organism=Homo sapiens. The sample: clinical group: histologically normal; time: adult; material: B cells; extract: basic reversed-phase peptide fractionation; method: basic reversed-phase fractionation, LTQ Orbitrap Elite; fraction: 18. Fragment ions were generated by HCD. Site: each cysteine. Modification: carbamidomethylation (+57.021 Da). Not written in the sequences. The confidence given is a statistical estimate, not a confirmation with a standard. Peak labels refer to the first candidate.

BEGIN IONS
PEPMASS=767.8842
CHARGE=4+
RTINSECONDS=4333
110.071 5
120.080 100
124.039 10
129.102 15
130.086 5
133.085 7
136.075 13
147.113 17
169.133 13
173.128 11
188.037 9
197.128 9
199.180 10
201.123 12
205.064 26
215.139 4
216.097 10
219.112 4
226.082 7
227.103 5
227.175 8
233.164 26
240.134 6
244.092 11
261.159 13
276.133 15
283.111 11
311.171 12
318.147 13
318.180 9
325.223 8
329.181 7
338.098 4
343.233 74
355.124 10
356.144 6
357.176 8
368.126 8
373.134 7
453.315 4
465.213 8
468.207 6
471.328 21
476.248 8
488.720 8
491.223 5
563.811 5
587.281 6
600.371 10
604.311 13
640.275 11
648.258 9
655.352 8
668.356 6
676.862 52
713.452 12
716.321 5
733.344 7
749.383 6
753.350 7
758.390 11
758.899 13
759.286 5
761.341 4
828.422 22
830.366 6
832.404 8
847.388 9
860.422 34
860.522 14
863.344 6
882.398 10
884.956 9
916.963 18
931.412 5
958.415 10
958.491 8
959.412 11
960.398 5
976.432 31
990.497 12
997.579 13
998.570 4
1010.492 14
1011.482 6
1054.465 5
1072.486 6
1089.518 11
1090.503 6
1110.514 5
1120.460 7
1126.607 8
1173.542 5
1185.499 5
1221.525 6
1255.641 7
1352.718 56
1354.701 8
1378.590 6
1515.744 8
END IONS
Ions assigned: 110.071: imm. H; 120.080: imm. F; 129.102: y1-H2O; 130.086: y1-NH3; 136.075: imm. Y; 147.113: y1; 169.133: internal-PV-CO; 173.128: a2; 197.128: internal-PV; 201.123: b2; 205.064: internal-GM[Oxidation]; 216.097: internal-SQ; 226.082: internal-EN-H2O; 227.103: internal-PE; 233.164: internal-LF-CO; 244.092: internal-EN; 261.159: internal-LF; 276.133: internal-QF; 311.171: b3-H2O; 318.147: internal-LGM[Oxidation]; 318.180: internal-FLG; 325.223: y3-H2O; 329.181: b3; 343.233: y3; 355.124: internal-ENE-H2O; 356.144: internal-PEE; 357.176: internal-NEL; 368.126: internal-GM[Oxidation]Y; 373.134: internal-ENE; 453.315: y4-H2O; 465.213: internal-FLGM[Oxidation]; 471.328: y4; 476.248: b4; 491.223: internal-SQFQ; 563.811: y9^2+; 587.281: b5-NH3; 600.371: y5; 604.311: b5; 640.275: internal-PEEHF; 676.862: y11^2+; 713.452: y6; 716.321: b6-NH3; 733.344: b6; 749.383: y12-H2O^2+; 753.350: internal-PEEHFI; 758.390: y12^2+; 828.422: y14-CH4SO^2+; 830.366: b7-NH3; 847.388: b7; 860.422: y14^2+; 860.522: y7; 916.963: y15^2+; 958.415: b8-H2O; 959.412: b8-NH3; 976.432: b8; 990.497: y16^2+; 997.579: y8; 1072.486: b9-NH3; 1089.518: b9; 1352.718: y11
Proposed sequence: LSQFQENELFLGM[Oxidation]YPEEHFIEKPVK
Confidence: 99%
Competing matches: none found
PTMs: oxidation on M13
Calculated mass: 3067.5001 Da
Cleavages seen: 20 of 24
Taxon: Homo sapiens
Stretches of unproven order: L1-S2, G12-M13, P15-E16, P23-V24